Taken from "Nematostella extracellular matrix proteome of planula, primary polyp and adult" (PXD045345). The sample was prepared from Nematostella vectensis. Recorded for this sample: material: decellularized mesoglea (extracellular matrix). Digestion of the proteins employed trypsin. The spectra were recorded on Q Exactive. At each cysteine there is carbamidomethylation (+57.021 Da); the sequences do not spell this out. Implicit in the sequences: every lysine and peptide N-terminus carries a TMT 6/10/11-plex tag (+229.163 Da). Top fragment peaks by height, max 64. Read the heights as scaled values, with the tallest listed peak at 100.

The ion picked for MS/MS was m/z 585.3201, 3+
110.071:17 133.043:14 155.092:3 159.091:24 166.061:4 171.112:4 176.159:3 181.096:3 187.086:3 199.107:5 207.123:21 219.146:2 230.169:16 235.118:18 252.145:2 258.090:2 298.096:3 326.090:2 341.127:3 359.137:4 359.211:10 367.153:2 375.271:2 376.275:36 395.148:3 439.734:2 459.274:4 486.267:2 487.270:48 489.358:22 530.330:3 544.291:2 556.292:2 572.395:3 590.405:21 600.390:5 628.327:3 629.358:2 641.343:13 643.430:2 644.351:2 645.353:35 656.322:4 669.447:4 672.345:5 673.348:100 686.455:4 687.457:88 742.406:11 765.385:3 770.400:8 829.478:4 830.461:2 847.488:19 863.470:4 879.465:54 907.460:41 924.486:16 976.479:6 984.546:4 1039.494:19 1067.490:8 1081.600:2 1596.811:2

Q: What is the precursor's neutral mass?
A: Applying (m/z − 1.00728) × 3 yields 1752.938 Da.

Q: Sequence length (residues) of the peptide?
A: Length: 10 residues.

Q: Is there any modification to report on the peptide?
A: Negative.

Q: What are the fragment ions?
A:
- 110.071: immonium H
- 133.043: immonium C(cam)
- 159.091: immonium W
- 171.112: int PT-CO
- 181.096: int PT-H2O
- 199.107: int PT
- 207.123: int PH-CO
- 230.169: whole tag
- 235.118: int PH
- 258.090: int CP
- 298.096: int HC
- 341.127: int CPT-H2O
- 359.137: int CPT
- 359.211: b1
- 376.275: y1
- 395.148: int PHC
- 459.274: a2
- 487.270: b2
- 489.358: y2
- 572.395: y3-H2O
- 590.405: y3
- 645.353: a3
- 656.322: b3-NH3
- 669.447: y4-H2O
- 673.348: b3
- 687.457: y4
- 742.406: a4
- 770.400: b4
- 829.478: y5-H2O
- 830.461: y5-NH3
- 847.488: y5
- 879.465: a5
- 907.460: b5
- 984.546: y6
- 1039.494: a6
- 1067.490: b6
- 1081.600: y7

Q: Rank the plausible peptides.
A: EQWPHCPTIK (99%)

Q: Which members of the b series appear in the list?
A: b1, b2, b3, b4, b5 and b6.

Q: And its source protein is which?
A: Peptidase C1A papain C-terminal domain-containing protein (NEMVEDRAFT_v1g191860, A7SNX0), residues 12 to 21.

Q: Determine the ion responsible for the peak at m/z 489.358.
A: Assignment for m/z 489.358: y2, i.e. the last 2 residues (IK), charge 1+.